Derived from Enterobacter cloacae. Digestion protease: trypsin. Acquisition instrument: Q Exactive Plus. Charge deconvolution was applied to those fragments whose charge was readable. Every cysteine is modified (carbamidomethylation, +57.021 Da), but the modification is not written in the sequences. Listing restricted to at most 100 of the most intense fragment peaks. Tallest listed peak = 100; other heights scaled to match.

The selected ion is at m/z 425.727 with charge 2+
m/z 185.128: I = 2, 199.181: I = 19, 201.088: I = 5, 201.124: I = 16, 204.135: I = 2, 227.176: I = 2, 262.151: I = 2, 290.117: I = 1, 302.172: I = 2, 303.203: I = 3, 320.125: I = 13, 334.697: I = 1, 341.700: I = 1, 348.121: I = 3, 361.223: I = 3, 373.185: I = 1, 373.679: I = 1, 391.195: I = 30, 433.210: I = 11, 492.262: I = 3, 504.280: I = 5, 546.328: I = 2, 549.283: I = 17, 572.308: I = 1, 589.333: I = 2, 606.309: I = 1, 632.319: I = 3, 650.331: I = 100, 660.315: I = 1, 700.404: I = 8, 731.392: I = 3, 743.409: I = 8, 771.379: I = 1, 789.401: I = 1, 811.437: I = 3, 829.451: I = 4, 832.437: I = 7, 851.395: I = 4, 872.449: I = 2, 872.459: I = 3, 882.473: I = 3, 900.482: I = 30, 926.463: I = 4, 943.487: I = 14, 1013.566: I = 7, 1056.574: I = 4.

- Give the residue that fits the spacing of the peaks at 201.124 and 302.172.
  Taking the difference yields 101.048, in agreement with threonine (T), residue mass 101.048.

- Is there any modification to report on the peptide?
  No, none.

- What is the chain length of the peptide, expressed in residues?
  It has 8 residues.

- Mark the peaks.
  262.15 [y2 +SR] | 361.22 [y3 +V] | 492.26 [y4 +M] | 549.28 [y5 +G] | 650.33 [y6 +T] | 201.12 [b2 +TV] | 302.17 [b3 +T] | 632.32 [y6-H2O] | 731.39 [y7-H2O] | 290.12 [internal-TGM]

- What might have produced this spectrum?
  TVTGMVSR 0.99

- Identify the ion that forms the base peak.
  It is y6 at m/z 650.331: the last 6 residues (TGMVSR), charge 1+.

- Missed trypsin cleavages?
  Zero missed sites.

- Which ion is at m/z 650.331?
  The peak at m/z 650.331 is y6: the last 6 residues (TGMVSR), charge 1+.

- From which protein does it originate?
  Phosphoribosylformylglycinamidine synthase (purL, A0AAW6NS04), residues 659 to 666 (shared; other genes: 1).